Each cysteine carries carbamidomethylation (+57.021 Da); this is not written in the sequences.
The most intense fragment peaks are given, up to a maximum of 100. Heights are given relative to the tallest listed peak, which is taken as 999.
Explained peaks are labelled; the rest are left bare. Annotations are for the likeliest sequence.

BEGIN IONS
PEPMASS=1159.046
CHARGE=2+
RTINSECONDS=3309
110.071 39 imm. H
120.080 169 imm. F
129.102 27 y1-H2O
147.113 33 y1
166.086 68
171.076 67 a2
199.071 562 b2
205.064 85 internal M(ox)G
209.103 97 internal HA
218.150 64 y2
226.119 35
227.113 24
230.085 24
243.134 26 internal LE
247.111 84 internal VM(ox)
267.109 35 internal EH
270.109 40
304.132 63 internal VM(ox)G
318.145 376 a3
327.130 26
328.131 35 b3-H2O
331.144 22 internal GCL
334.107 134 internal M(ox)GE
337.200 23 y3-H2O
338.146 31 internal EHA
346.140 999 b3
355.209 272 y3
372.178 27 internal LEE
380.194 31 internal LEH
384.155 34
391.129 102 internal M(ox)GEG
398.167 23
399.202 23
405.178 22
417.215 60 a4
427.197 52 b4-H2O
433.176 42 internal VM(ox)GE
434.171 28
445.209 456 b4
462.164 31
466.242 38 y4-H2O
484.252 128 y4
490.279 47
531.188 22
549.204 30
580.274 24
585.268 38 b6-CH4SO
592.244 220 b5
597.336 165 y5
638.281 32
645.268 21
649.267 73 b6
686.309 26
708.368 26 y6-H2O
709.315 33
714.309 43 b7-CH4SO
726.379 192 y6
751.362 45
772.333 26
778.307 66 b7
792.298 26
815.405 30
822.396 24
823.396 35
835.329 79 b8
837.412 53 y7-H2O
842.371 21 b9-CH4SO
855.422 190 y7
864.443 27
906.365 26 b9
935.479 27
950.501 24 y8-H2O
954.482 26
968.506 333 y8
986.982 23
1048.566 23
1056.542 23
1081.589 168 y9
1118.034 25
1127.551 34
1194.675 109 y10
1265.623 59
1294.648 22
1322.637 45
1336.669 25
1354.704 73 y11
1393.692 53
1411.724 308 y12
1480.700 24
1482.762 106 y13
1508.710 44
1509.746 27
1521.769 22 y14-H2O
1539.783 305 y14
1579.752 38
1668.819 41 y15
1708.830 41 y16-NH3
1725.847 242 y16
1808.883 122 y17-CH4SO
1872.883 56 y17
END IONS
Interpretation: (+26)-DGFVM(ox)GEGAGCLILEELEHAK
ID confidence: highly likely
Modified residues: an acetaldehyde adduct on the N-terminus and oxidation on M5
Explained intensity: 85%
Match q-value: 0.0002
Protein: 3-oxoacyl-[acyl-carrier-protein] synthase 2 (fabF, A0A2D3LI89)
Species: Prevotella intermedia
Measured neutral mass: 2316.077 Da

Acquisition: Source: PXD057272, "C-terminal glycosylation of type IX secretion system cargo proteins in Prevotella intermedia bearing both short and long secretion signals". Sampled organism(s): Prevotella intermedia ATCC 25611 = DSM 20706. Recorded for this sample: strain: ATCC 25611; medium: brain-heart infusion and tryptic soy broth with hemin, vitamin K and cysteine; time: 24 h growth. Digest: trypsin. The mass spectrometer used for acquisition was Orbitrap Fusion Lumos.